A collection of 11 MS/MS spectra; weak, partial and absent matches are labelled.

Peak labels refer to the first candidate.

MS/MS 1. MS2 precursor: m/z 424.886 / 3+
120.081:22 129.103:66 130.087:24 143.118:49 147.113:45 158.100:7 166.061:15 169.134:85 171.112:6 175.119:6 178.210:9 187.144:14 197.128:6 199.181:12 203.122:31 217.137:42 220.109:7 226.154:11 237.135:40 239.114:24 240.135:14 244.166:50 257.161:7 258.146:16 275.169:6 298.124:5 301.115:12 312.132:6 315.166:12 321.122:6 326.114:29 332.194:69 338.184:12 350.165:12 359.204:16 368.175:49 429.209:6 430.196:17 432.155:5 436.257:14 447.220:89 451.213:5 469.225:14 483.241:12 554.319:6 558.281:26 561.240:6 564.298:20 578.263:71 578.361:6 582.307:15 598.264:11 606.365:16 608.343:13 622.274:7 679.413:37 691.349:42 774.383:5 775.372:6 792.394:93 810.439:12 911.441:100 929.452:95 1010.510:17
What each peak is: [(147.113, "y1"), (275.169, "y2"), (332.194, "y3"), (447.220, "y4"), (578.263, "y5"), (691.349, "y6"), (792.394, "y7"), (929.452, "y8"), (582.307, "b5"), (129.103, "y1-H2O"), (130.087, "y1-NH3"), (257.161, "y2-H2O"), (258.146, "y2-NH3"), (315.166, "y3-NH3"), (429.209, "y4-H2O"), (430.196, "y4-NH3"), (561.240, "y5-NH3"), (774.383, "y7-H2O"), (775.372, "y7-NH3"), (911.441, "y8-H2O"), (1010.510, "y9-H2O"), (564.298, "b5-H2O"), (217.137, "a2"), (237.135, "int. VH"), (239.114, "int. HT"), (301.115, "int. N[Deamidated]GQ"), (338.184, "int. VHT"), (368.175, "int. MVH"), (432.155, "int. MN[Deamidated]GQ"), (469.225, "int. MVHT"), (483.241, "int. HTIM")]
ID: IMVHTIMN[Deamidated]GQK
Reliability: very strong
Backbone bonds with an ion: 8 of 10; Protein match: Structural maintenance of chromosomes protein 5 (LOC113499235, A0A7E5W5D6); Residues whose order the peaks leave open: I1-V3

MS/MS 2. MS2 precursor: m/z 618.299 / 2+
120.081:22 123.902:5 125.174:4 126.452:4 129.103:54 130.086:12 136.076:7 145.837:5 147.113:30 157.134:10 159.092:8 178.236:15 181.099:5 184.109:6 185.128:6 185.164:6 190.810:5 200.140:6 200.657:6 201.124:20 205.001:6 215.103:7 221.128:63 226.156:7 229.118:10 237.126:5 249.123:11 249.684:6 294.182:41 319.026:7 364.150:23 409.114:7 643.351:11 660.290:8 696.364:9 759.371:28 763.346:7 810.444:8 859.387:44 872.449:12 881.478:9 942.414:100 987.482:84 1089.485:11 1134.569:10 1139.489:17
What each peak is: [(147.113, "y1"), (294.182, "y2"), (660.290, "y5"), (759.371, "y6"), (872.449, "y7"), (987.482, "y8"), (249.123, "b2"), (364.150, "b3"), (942.414, "b8"), (1089.485, "b9"), (129.103, "y1-H2O"), (130.086, "y1-NH3"), (221.128, "a2"), (201.124, "int. DI-CO"), (229.118, "int. DI"), (120.081, "immonium F")]
ID: TFDIVQTDFK with a sodium ion in place of a proton (+21.982 Da) (unlocalised)
Reliability: strong
Protein match: CD63 antigen-like (LOC113506669, A0A7E5WYP2)

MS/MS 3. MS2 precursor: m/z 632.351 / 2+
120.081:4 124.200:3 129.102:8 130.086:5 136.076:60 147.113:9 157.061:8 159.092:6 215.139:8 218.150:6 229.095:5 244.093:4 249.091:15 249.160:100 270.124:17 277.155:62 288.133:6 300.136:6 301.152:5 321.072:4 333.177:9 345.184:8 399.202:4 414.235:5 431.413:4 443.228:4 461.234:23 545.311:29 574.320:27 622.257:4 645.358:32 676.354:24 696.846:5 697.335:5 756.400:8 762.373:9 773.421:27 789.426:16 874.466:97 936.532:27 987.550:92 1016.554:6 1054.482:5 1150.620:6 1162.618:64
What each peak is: [(147.113, "y1"), (218.150, "y2"), (333.177, "y3"), (461.234, "y4"), (574.320, "y5"), (645.358, "y6"), (773.421, "y7"), (874.466, "y8"), (987.550, "y9"), (1150.620, "y10"), (277.155, "b2"), (129.102, "y1-H2O"), (130.086, "y1-NH3"), (443.228, "y4-H2O"), (756.400, "y7-NH3"), (249.160, "a2"), (215.139, "int. LT"), (244.093, "int. QN[Deamidated]"), (301.152, "int. TQA"), (414.235, "int. LTQA"), (136.076, "immonium Y")]
ID: LYLTQALQN[Deamidated]AK
Reliability: very strong
Backbone bonds with an ion: 10 of 10; Residues whose order the peaks leave open: none

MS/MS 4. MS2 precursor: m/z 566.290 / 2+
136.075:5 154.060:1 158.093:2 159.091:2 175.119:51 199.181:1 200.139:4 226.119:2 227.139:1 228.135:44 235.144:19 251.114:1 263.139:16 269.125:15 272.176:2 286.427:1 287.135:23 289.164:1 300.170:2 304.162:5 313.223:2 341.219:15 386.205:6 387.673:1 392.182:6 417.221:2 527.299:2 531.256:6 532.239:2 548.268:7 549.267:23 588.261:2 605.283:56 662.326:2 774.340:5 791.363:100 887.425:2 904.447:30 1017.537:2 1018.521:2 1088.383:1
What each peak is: [(175.119, "y1"), (289.164, "y2"), (417.221, "y3"), (548.268, "y4"), (605.283, "y5"), (791.363, "y6"), (904.447, "y7"), (1017.537, "y8"), (228.135, "b2"), (341.219, "b3"), (527.299, "b4"), (158.093, "y1-NH3"), (588.261, "y5-NH3"), (774.340, "y6-NH3"), (387.673, "y6-NH3^2+"), (887.425, "y7-NH3"), (200.139, "a2"), (313.223, "a3"), (272.176, "int. IW-CO"), (300.170, "int. IW"), (159.091, "immonium W")]
ID: [Carbamyl]-AIIWGMQNR
Reliability: strong
Backbone bonds with an ion: 8 of 8; Residues whose order the peaks leave open: none

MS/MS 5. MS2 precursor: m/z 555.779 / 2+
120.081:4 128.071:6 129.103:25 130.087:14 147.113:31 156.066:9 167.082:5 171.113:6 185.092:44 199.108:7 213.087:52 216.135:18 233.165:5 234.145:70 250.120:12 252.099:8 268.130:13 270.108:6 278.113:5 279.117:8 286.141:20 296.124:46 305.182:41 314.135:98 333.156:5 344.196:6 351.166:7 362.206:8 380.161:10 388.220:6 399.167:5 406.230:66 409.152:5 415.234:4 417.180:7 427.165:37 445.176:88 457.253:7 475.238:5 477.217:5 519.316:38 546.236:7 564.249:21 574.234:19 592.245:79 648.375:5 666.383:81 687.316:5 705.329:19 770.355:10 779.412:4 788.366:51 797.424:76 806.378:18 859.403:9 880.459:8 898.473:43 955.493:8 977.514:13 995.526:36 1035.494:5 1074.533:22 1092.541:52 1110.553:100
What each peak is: [(147.113, "y1"), (234.145, "y2"), (519.316, "y5"), (666.383, "y6"), (445.176, "b4"), (592.245, "b5"), (129.103, "y1-H2O"), (130.087, "y1-NH3"), (216.135, "y2-H2O"), (648.375, "y6-H2O"), (427.165, "b4-H2O"), (574.234, "b5-H2O"), (859.403, "b8-H2O"), (417.180, "a4"), (564.249, "a5"), (1110.553, "parent"), (296.124, "int. PN[Deamidated]T-H2O"), (314.135, "int. PN[Deamidated]T"), (120.081, "immonium F")]
ID: MPN[Deamidated]TFSVVSK
Reliability: weak

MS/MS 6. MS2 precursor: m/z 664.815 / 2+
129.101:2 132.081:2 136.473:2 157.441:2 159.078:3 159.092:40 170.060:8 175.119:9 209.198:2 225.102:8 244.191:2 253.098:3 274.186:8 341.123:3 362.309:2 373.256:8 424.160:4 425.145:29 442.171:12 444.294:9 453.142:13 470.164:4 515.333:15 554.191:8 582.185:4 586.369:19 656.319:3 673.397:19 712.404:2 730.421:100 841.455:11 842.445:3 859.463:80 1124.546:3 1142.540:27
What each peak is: [(175.119, "y1"), (274.186, "y2"), (373.256, "y3"), (444.294, "y4"), (515.333, "y5"), (586.369, "y6"), (673.397, "y7"), (730.421, "y8"), (859.463, "y9"), (1142.540, "y12"), (341.123, "b3"), (470.164, "b4"), (712.404, "y8-H2O"), (841.455, "y9-H2O"), (842.445, "y9-NH3"), (1124.546, "y12-H2O"), (442.171, "a4"), (159.078, "int. SA"), (159.092, "immonium W")]
ID: WD[Dehydrated]GEEGSAAAVVR
Reliability: moderate
Runners-up: WDGE[Dehydrated]EGSAAAVVR [very weak]
Protein match: Regucalcin (LOC113500261, A0A7E5W7X7)

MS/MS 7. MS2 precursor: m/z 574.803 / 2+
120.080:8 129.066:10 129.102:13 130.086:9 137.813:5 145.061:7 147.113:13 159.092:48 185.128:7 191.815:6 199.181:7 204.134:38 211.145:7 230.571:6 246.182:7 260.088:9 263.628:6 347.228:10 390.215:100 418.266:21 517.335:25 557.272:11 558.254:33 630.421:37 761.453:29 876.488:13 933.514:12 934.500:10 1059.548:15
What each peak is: [(147.113, "y1"), (246.182, "y2"), (347.228, "y3"), (418.266, "y4"), (517.335, "y5"), (630.421, "y6"), (761.453, "y7"), (876.488, "y8"), (933.514, "y9"), (129.066, "b2"), (129.102, "y1-H2O"), (130.086, "y1-NH3"), (1059.548, "y11-H2O"), (260.088, "int. SGD")]
ID: AGSGDMIVATVK
Reliability: very strong
Backbone bonds with an ion: 10 of 11; Protein match: Large ribosomal subunit protein uL14 (LOC118279949, Q962Y9); Residues whose order the peaks leave open: A1-G2

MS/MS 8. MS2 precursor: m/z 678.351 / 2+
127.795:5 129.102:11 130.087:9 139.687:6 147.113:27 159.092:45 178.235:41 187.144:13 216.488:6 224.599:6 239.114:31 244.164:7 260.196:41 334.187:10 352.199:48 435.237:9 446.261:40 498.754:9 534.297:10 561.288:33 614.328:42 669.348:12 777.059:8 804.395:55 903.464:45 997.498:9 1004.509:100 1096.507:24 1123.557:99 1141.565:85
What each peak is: [(147.113, "y1"), (260.196, "y2"), (446.261, "y4"), (561.288, "y5"), (804.395, "y7"), (903.464, "y8"), (1004.509, "y9"), (1141.565, "y10"), (352.199, "b3"), (1096.507, "b10"), (129.102, "y1-H2O"), (130.087, "y1-NH3"), (1123.557, "y10-H2O"), (334.187, "b3-H2O"), (435.237, "b4-H2O"), (534.297, "b5-H2O"), (187.144, "a2"), (669.348, "parent-H2O^2+"), (239.114, "int. HT"), (159.092, "immonium W")]
ID: TLHTVGWN[Deamidated]GEIK
Reliability: weak
Runners-up: TLHTVGWN[Deamidated]GELK [weak]

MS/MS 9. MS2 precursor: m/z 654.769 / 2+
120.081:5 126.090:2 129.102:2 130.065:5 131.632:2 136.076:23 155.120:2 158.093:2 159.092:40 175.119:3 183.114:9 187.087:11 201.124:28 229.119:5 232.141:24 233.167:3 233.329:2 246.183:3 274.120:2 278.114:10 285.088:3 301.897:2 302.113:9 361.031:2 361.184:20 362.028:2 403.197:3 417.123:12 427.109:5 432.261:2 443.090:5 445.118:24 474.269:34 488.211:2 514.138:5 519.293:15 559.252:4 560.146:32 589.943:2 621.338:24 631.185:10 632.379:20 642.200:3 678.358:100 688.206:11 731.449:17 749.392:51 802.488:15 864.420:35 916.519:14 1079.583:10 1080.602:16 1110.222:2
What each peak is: [(175.119, "y1"), (232.141, "y2"), (361.184, "y3"), (474.269, "y4"), (621.338, "y5"), (678.358, "y6"), (749.392, "y7"), (864.420, "y8"), (445.118, "b3"), (560.146, "b4"), (631.185, "b5"), (688.206, "b6"), (158.093, "y1-NH3"), (427.109, "b3-H2O"), (417.123, "a3"), (274.120, "int. DW-CO"), (302.113, "int. DW"), (120.081, "immonium F"), (159.092, "immonium W")]
ID: C[Pyro-carbamidomethyl]DWDAGFIEGR
Reliability: moderate

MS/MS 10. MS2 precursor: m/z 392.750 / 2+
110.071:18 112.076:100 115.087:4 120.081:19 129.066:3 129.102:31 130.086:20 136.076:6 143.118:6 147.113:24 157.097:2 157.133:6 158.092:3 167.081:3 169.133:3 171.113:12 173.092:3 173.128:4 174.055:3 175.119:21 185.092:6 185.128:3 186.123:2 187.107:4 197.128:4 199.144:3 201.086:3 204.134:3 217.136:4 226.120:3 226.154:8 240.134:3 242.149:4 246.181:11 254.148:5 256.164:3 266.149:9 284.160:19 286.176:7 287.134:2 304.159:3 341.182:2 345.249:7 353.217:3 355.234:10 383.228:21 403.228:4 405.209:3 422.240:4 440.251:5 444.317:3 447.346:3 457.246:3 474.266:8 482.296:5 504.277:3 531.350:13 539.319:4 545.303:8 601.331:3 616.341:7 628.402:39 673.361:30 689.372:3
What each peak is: [(147.113, "y1"), (246.181, "y2"), (345.249, "y3"), (444.317, "y4"), (531.350, "y5"), (628.402, "y6"), (157.097, "b1"), (254.148, "b2"), (341.182, "b3"), (440.251, "b4"), (539.319, "b5"), (130.086, "y1-NH3"), (422.240, "b4-H2O"), (129.102, "a1"), (226.154, "a2"), (266.149, "int. PSV-H2O"), (284.160, "int. PSV"), (286.176, "int. SVV"), (383.228, "int. PSVV"), (482.296, "int. PSVVV")]
ID: [Formyl]-KPSVVVK
Reliability: strong
Backbone bonds with an ion: 6 of 6; Protein match: Large ribosomal subunit protein eL6 (LOC118274995, A0A2H1V5B6); Residues whose order the peaks leave open: none

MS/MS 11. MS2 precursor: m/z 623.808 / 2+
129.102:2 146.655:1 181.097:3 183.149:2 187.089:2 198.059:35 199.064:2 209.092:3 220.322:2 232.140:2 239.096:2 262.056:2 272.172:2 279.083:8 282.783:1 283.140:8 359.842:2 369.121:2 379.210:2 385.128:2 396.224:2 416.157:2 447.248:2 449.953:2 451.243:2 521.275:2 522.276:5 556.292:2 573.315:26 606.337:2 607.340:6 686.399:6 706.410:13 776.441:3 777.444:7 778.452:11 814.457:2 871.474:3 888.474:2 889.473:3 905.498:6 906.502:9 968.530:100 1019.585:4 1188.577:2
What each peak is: [(272.172, "y2"), (573.315, "y5"), (686.399, "y6"), (814.457, "y7"), (871.474, "y8"), (968.530, "y9"), (279.083, "b2"), (556.292, "y5-NH3"), (283.140, "int. PGQ"), (396.224, "int. PGQL")]
ID: MM[Oxidation]PGQLPGFPR
Reliability: weak
Runners-up: M[Oxidation]MPGQLPGFPR [weak]
Protein match: Uncharacterized protein LOC113501910 isoform X1 (LOC113501910, A0A7E5WED3)

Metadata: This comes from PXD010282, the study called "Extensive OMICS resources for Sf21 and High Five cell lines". The study's record names Spodoptera frugiperda and Trichoplusia ni. Cleavage enzyme: trypsin. These are deconvoluted peaks, so an ion of higher charge, the precursor included, can appear at its 1+ m/z.